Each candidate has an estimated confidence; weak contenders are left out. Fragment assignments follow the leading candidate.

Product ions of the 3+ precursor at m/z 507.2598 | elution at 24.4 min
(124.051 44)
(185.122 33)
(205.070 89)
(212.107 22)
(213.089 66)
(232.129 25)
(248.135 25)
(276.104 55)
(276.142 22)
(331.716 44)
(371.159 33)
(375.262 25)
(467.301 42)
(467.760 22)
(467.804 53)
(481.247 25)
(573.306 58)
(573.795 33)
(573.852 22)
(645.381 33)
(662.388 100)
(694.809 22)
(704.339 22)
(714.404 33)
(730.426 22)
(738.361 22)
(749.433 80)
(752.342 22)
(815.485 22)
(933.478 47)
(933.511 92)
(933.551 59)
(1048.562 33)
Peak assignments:
  205.07 b2
  212.11 b3-CH4SO
  276.10 b3
  331.72 y5++
  573.31 y10++
  645.38 y5-NH3
  662.39 y5
  749.43 y6
  933.51 y8
  1048.56 y9
Interpretation: GM[+15.9949]AVPDPSSPYKVR
Est. probability: 99%
Elemental formula: C66H106N18O21S
Precursor error: +4.9 ppm
Measured neutral mass: 1518.758 Da
Stretches of unproven order: G1-M2, P7-S8, P10-R14

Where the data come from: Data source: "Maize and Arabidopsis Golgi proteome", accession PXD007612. Species in the dataset: Arabidopsis thaliana and Zea mays. The sample was digested using trypsin. The measurements were made on TripleTOF 5600.